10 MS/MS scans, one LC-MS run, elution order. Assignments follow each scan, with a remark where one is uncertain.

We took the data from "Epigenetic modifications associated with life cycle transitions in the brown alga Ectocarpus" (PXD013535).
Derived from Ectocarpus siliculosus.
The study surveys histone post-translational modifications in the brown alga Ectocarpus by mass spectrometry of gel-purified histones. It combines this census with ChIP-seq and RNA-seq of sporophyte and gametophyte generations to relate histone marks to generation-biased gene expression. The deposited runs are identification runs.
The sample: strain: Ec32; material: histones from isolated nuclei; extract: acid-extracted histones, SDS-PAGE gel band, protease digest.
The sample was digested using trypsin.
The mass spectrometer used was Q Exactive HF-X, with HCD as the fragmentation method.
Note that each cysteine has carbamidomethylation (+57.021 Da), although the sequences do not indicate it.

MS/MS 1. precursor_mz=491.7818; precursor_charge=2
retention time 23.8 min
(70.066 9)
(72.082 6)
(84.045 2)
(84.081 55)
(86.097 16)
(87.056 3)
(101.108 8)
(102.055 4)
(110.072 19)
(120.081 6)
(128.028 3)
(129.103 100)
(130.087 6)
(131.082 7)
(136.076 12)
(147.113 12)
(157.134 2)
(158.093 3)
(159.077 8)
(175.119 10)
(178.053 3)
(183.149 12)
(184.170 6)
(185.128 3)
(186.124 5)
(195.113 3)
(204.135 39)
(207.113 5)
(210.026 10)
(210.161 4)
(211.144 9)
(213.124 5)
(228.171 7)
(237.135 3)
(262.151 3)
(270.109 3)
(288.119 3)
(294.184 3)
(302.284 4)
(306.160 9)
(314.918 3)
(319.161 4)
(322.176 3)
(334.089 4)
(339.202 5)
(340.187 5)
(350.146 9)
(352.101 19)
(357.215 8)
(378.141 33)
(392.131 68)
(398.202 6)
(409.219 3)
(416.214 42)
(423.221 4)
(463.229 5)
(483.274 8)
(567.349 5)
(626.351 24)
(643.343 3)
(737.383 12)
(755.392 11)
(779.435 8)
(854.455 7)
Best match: unidentified

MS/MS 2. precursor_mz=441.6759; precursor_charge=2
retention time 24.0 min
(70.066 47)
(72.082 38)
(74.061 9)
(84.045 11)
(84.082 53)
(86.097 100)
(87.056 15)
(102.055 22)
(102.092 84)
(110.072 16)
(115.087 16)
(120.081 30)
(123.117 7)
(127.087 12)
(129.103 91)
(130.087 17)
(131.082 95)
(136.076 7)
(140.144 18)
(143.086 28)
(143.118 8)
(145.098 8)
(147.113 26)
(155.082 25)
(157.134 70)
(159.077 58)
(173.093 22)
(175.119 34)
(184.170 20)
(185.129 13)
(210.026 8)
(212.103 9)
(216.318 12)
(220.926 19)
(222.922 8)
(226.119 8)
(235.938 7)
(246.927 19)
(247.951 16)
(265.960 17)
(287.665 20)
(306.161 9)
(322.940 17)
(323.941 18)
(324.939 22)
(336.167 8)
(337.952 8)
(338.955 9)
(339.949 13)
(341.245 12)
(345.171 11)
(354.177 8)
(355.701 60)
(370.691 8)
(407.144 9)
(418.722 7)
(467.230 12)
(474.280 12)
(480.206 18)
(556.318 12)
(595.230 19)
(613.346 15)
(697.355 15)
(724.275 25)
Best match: not identified

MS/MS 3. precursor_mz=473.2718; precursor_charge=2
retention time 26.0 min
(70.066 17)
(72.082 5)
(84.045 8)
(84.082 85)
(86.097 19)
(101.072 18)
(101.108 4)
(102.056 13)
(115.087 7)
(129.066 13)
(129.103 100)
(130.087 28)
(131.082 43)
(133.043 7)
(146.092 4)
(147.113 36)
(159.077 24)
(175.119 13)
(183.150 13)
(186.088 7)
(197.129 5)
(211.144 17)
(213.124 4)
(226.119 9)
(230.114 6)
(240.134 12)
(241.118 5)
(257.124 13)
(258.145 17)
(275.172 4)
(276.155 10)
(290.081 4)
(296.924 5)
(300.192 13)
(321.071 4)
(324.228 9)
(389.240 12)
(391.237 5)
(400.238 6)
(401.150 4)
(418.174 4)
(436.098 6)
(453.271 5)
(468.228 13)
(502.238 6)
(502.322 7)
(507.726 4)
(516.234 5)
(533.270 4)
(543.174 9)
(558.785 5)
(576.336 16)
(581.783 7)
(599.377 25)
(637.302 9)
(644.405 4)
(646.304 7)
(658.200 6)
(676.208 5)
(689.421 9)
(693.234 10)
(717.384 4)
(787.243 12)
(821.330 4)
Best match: AGQISTLQK
Estimated probability: 75%
Peak annotations: 129.10 y(1)-H2O, 84.08 imm(K-NH3), 147.11 y(1), 130.09 y(1)-NH3, 86.10 imm(L/I), 101.07 a(2), 258.15 y(2)-NH3, 576.34 y(5), 257.12 b(3), 129.07 b(2), 689.42 y(6), 84.05 imm(Q-NH3), 400.24 y(7)-H2O^2+, 275.17 y(2), 101.11 imm(K)

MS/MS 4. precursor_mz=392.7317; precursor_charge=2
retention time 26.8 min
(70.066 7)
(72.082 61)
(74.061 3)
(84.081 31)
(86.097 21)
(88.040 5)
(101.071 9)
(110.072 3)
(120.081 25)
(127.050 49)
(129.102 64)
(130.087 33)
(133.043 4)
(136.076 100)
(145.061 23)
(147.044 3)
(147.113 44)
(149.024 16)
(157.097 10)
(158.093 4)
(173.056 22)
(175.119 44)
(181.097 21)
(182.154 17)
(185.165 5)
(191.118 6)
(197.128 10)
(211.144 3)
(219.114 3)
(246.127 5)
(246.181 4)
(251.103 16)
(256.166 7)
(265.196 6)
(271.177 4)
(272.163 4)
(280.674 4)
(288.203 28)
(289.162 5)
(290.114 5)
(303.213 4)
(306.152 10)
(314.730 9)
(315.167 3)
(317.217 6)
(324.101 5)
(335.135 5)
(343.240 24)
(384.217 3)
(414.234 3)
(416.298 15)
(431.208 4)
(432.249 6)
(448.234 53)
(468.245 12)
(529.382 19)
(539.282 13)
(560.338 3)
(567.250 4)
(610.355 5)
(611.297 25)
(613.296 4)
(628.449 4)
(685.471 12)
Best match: (pyro)-QIKDAVK
Estimated probability: 85%
PTMs: cyclisation to pyroglutamate on the N-terminus
Calculated mass: 783.4491 Da
Bonds covered: 5 of 6
Organism: Ectocarpus siliculosus
Peak annotations: 129.10 y(1)-H2O, 72.08 imm(V), 147.11 y(1), 130.09 y(1)-NH3, 84.08 imm(K-NH3), 86.10 imm(L/I), 539.28 b(5), 468.25 b(4), 197.13 a(2), 101.07 imm(Q), 317.22 y(3), 432.25 y(4), 88.04 imm(D), 280.67 y(5)^2+, 272.16 y(5)-NH3^2+, 246.18 y(2), 414.23 y(4)-H2O, 315.17 int KDA, 560.34 y(5), 384.22 prec-NH3^2+

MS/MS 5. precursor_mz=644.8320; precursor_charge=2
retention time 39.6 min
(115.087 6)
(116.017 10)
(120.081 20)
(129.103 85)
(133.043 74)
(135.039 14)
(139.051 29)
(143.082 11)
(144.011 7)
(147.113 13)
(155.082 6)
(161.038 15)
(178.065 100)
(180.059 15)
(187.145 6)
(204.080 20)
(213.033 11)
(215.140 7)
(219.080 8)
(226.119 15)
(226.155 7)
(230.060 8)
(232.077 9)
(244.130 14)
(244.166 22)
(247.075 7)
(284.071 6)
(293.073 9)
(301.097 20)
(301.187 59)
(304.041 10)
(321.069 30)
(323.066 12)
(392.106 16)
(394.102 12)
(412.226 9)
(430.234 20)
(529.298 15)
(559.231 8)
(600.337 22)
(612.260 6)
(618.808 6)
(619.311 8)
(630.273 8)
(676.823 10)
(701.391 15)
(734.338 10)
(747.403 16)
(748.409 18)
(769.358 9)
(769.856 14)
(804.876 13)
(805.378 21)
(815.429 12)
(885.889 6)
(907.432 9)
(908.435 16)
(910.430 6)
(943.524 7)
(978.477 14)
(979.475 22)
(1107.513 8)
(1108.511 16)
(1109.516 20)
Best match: KDEADARAREK
Estimated probability: 50%
Peak annotations: 129.10 y(1)-H2O, 226.12 b(2)-H2O, 244.13 b(2), 147.11 y(1), 769.36 b(7)-NH3, 630.27 b(6), 559.23 b(5), 612.26 b(6)-H2O
Looks chimeric with: CCAADDKEACFAVEGPK, charge 3, m/z 643.27; its peaks: 244.17 y(2), 301.19 y(3), 321.07 b(2), 392.11 b(3), 529.30 y(5), 600.34 y(6), 747.40 y(7), 907.43 y(8), 978.48 y(9), 1107.51 y(10)

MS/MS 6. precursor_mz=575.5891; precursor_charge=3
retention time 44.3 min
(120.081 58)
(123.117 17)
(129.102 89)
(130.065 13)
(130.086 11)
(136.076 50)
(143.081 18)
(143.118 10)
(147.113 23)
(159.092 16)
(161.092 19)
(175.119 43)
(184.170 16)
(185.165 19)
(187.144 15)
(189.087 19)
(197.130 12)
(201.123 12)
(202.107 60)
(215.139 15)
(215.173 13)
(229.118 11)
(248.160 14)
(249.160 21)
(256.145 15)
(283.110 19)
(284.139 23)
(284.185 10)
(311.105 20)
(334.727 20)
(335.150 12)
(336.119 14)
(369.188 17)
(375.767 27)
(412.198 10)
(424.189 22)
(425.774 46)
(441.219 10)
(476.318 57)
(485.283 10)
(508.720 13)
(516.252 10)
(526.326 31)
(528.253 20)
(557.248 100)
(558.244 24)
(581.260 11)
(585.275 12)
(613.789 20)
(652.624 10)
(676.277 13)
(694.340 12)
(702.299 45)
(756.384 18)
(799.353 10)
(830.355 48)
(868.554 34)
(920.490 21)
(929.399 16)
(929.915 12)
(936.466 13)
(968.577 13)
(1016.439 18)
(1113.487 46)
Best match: STM(ox)YLPWQCSHER(me)
Estimated probability: 75%
Other contenders: STM(ox)YLPWQCSHE(me)R (20%)
Same sequence; the site is what is uncertain.
Organism: Ectocarpus siliculosus
Peak annotations under the best match: 557.25 y(8)^2+, 136.08 imm(Y), 830.36 y(6), 1113.49 y(8), 702.30 y(5), 424.19 int M(ox)YL, 613.79 y(9)^2+, 161.09 a(2), 189.09 b(2), 1016.44 y(7), 159.09 imm(W), 336.12 b(3), 508.72 y(7)^2+, 412.20 int PWQ

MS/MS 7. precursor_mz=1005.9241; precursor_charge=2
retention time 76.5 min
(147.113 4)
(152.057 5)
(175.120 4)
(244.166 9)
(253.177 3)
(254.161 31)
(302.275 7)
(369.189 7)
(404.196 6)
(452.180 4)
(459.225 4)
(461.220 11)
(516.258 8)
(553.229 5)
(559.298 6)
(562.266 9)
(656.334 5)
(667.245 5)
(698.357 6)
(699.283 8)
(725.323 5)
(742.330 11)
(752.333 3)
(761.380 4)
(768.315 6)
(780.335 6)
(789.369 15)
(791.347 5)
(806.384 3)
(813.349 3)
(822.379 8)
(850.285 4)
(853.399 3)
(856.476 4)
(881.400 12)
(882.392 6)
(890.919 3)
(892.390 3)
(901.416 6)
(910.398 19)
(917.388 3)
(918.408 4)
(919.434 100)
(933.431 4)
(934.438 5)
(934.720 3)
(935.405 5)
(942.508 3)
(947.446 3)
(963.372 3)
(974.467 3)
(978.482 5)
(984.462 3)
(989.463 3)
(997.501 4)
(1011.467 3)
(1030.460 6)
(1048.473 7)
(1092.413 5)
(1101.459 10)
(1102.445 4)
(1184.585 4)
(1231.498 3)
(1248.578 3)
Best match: no confident match

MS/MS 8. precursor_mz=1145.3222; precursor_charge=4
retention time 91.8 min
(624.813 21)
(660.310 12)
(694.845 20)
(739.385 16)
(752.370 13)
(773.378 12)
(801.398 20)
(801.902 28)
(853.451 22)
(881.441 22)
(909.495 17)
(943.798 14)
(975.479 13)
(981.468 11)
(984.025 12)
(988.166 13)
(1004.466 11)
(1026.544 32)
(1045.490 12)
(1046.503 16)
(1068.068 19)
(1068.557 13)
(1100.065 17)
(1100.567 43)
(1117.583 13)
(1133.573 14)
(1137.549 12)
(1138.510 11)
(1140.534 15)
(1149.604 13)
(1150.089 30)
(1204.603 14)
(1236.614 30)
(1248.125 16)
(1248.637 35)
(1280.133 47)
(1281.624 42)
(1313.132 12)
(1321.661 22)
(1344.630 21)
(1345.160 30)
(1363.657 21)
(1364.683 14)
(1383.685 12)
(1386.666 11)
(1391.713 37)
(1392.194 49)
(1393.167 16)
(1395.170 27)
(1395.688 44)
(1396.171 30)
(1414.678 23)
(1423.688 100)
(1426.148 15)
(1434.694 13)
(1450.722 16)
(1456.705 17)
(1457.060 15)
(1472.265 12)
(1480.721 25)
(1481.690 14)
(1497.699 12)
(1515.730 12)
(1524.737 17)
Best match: VNPEGYIK(me)INAFDASIGTESCVM(ox)SFIVQRPITEPGFYLER
Estimated probability: 30%
Other contenders: VNPEGYIKINAFDASIGTESCVM(ox)SFIVQR(me)PITEPGFYLER (25%)
Same sequence; the site is what is uncertain.
Peak annotations under the best match: 1100.57 y(18)^2+ iso1, 1026.54 y(17)^2+, 881.44 y(7), 1321.66 y(11), 1068.07 y(18)-CH4SO^2+, 909.50 y(15)^2+, 1100.07 y(18)^2+, 739.39 y(12)^2+, 1149.60 y(19)^2+, 773.38 b(7), 660.31 b(6)

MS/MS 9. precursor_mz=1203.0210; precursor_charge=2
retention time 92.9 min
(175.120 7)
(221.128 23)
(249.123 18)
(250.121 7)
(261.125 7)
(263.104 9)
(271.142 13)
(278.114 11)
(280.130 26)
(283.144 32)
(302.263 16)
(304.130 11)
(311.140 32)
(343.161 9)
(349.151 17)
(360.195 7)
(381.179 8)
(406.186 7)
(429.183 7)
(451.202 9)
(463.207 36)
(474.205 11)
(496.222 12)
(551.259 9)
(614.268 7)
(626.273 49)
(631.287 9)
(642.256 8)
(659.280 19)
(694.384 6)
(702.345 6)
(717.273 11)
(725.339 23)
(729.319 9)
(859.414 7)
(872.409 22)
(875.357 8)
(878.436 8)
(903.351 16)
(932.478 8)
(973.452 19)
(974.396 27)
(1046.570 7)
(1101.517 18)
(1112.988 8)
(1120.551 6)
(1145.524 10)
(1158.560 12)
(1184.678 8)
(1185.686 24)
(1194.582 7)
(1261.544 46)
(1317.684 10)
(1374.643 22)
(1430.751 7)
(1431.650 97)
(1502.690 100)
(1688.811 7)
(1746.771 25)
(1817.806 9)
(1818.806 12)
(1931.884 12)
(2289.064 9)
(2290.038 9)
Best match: RDNNETSDSIEIGNNDNNNNR
Estimated probability: 40%
Peak annotations: 1431.65 b(13), 1261.54 b(11), 974.40 y(8), 631.29 y(5), 175.12 y(1), 614.27 y(5)-NH3

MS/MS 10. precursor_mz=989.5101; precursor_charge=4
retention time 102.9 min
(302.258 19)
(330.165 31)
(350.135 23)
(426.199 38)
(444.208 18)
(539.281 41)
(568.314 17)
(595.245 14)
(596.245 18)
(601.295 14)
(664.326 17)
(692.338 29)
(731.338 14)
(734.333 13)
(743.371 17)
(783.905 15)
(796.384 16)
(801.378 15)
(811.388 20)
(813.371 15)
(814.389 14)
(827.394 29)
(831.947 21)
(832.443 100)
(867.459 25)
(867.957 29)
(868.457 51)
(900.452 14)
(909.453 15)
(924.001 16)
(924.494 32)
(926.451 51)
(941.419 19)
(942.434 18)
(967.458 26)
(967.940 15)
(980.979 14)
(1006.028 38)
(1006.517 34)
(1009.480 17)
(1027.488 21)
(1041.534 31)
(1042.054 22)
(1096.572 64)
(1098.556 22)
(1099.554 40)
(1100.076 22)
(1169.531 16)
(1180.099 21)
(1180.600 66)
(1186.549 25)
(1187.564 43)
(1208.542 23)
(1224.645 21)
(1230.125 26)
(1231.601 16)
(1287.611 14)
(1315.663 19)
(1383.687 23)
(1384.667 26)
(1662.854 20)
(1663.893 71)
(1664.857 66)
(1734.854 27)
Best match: unknown